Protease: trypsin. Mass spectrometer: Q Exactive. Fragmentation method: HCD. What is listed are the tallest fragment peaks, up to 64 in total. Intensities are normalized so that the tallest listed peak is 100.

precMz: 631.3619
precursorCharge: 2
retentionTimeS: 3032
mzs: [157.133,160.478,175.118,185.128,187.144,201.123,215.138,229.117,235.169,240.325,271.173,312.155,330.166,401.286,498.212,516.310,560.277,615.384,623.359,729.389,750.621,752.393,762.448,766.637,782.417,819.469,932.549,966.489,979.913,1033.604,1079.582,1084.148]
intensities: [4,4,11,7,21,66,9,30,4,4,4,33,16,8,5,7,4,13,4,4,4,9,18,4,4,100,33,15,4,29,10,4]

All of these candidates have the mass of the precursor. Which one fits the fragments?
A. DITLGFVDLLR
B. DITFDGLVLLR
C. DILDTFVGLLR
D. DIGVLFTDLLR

A

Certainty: near certain
Labelled peaks:
m/z 175.118: y(1)+
m/z 187.144: internal-IT-CO
m/z 201.123: a(2)+
m/z 215.138: internal-IT
m/z 229.117: b(2)+
m/z 271.173: y(2)-NH3+
m/z 312.155: b(3)-H2O+
m/z 330.166: b(3)+
m/z 401.286: y(3)+
m/z 516.310: y(4)+
m/z 615.384: y(5)+
m/z 762.448: y(6)+
m/z 819.469: y(7)+
m/z 932.549: y(8)+
m/z 1033.604: y(9)+